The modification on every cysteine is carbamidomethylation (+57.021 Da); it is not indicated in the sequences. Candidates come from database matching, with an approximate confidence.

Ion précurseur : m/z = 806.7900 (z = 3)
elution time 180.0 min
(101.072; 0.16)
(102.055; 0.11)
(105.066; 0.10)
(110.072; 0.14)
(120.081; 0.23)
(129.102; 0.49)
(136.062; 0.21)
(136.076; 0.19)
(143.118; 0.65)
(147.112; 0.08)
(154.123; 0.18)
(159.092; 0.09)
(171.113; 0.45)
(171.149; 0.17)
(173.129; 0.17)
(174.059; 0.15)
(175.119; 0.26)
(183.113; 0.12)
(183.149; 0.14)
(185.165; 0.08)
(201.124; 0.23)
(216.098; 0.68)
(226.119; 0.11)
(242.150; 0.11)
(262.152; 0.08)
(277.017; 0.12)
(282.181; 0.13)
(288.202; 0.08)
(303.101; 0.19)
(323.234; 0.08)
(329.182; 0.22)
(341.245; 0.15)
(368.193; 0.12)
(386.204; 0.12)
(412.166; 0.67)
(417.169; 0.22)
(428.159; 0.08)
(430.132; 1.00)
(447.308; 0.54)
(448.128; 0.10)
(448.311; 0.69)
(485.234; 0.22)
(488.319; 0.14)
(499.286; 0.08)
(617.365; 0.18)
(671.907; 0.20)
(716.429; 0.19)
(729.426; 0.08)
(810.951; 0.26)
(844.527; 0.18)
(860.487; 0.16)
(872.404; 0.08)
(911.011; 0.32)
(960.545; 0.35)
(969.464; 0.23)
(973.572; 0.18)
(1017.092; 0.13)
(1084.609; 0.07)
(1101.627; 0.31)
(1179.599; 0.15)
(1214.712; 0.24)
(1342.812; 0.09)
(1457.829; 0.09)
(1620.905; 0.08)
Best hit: AVSQIVTVYDKLQEKVELLSR
Certainty: very strong
PTMs: none | Bonds covered: 17 of 20 | Source protein: E3 ubiquitin-protein ligase BRE1A (RNF20, Q5VTR2) | Position in protein: 184-204 | Order taken from the database: A1-V2, S3-Q4
What each peak is: 143.12 a2, 171.11 b2, 960.55 y16++, 911.01 y15++, 1101.63 y9, 810.95 y13++, 175.12 y1, 1214.71 y10, 329.18 SQI internal, 671.91 y11++, 136.08 Y immonium, 716.43 y6, 844.53 y7, 973.57 y8, 617.37 y5, 860.49 y14++, 101.07 Q immonium, 488.32 y4, 1017.09 y17++, 368.19 b4-H2O, 386.20 b4, 102.06 E immonium, 1342.81 y11, 1457.83 y12, 729.43 y12++, 499.29 b5, 1620.91 y13, 262.15 y2, 1084.61 y9-NH3

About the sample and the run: The analysed material came from Homo sapiens. Conditions of this sample: material: peripheral blood mononuclear cells; treatment: inflammatory stimulation; extract: nuclear proteins; method: Q Exactive LC-MS/MS. Digestion was done with trypsin. The fragments were produced by HCD.